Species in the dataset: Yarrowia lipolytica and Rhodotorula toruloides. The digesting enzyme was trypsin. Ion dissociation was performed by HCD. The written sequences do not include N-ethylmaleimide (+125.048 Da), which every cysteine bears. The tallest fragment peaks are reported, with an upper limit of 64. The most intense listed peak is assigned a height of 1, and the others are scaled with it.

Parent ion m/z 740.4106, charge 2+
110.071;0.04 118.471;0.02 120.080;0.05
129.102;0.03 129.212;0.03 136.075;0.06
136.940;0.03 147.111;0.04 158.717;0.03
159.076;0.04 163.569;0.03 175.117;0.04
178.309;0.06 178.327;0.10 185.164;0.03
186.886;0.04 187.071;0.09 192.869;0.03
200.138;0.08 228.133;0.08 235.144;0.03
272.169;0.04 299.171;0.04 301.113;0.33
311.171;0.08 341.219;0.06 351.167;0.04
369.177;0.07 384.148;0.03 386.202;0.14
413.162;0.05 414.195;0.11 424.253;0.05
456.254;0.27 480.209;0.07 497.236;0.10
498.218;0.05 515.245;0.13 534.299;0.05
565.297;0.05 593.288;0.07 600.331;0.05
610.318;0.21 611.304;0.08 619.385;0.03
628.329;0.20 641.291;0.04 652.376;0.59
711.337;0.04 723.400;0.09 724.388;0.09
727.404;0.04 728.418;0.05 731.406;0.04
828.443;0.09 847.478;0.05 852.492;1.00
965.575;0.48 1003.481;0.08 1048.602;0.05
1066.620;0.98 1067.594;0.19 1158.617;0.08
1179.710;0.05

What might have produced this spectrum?
* GENITLISPVPSPR | confident, 99%

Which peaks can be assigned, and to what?
- 159.076: a2
- 175.117: y1
- 187.071: b2
- 200.138: NI-CO internal
- 228.133: NI internal
- 272.169: y2
- 301.113: b3
- 386.202: a4
- 414.195: b4
- 456.254: y4
- 497.236: b5-H2O
- 498.218: b5-NH3
- 515.245: b5
- 600.331: a6
- 610.318: b6-H2O
- 611.304: b6-NH3
- 628.329: b6
- 652.376: y6
- 723.400: b7-H2O
- 724.388: b7-NH3
- 731.406: prec-H2O 2+
- 828.443: b8
- 852.492: y8
- 965.575: y9
- 1048.602: y10-H2O
- 1066.620: y10
- 1179.710: y11

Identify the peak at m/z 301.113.
m/z 301.113 is identified as b3, representing the first 3 residues (GEN), charge 1+.

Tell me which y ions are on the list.
y1, y2, y4, y6, y8, y9, y10 and y11.

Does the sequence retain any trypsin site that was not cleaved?
None.

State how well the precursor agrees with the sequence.
Calculated m/z: 740.4119; error: -1.8 ppm.